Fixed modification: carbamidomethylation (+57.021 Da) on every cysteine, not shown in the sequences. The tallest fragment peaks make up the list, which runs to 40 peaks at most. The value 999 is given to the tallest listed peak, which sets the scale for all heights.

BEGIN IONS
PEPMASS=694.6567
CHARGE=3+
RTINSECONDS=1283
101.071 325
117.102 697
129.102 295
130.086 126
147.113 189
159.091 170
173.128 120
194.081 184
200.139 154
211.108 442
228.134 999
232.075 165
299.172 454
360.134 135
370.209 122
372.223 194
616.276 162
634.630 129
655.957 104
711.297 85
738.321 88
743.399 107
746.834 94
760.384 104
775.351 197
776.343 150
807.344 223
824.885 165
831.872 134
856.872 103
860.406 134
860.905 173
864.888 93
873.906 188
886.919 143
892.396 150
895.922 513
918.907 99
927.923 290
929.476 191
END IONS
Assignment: VQAAVGPM[Oxidation]TESLGQGQGQAAK and a calcium ion in place of two protons (+37.947 Da), position not fixed by the fragments (confidence 35%); alternatively other (confidence 65%)
Measured neutral mass: 2080.948 Da
Assigned peaks: 147.11 (y1), 807.34 (y16(2+)), 856.87 (y17(2+)), 892.40 (y18(2+)), 927.92 (y19(2+)), 228.13 (b2), 299.17 (b3), 370.21 (b4), 129.10 (y1-H2O), 130.09 (y1-NH3), 775.35 (y16-CH4SO(2+)), 824.89 (y17-CH4SO(2+)), 860.41 (y18-CH4SO(2+)), 895.92 (y19-CH4SO(2+)), 918.91 (y19-H2O(2+)), 211.11 (b2-NH3), 200.14 (a2), 101.07 (imm. Q), 860.91 (y18-CH4SO(2+)+i)

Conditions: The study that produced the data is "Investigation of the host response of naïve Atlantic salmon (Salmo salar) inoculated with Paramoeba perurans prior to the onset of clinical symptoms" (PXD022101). Sample organism: Salmo salar. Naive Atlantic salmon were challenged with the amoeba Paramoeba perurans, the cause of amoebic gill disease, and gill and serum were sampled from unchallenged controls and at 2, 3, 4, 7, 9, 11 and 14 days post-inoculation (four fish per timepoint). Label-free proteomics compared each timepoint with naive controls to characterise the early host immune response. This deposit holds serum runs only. Sample conditions: material: blood serum. Cleavage enzyme: trypsin. Spectra from Q Exactive, fragmentation method HCD.